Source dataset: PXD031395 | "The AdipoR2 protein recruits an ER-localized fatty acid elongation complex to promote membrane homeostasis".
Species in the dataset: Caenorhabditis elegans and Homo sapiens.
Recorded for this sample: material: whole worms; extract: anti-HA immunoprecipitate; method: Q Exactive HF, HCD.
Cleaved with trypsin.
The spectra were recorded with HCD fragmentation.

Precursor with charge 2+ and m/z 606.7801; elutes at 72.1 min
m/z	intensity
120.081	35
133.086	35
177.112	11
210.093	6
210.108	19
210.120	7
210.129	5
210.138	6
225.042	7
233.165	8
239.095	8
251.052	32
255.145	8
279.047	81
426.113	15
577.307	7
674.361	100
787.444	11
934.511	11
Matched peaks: {"y5": 577.307, "y6": 674.361, "y7": 787.444, "y8": 934.511, "b2": 279.047, "b3": 426.113, "y2-NH3": 255.145, "a2": 251.052, "imm(F)": 120.081}
Potential peptides:
1. C(mmts)EFLPFSAPR	0.90
Chemical formula: C55H81N13O14S2 | Theoretical neutral mass: 1211.5467 Da | Error: -0.9 ppm | Intensity explained: 73% | Protein match: Dihydropyrimidine dehydrogenase [NADP(+)] (dpyd-1, Q18164) | Organism: Caenorhabditis elegans | Neutral mass: 1211.546 Da | Residues the ladder does not order: C1-E2, F6-R10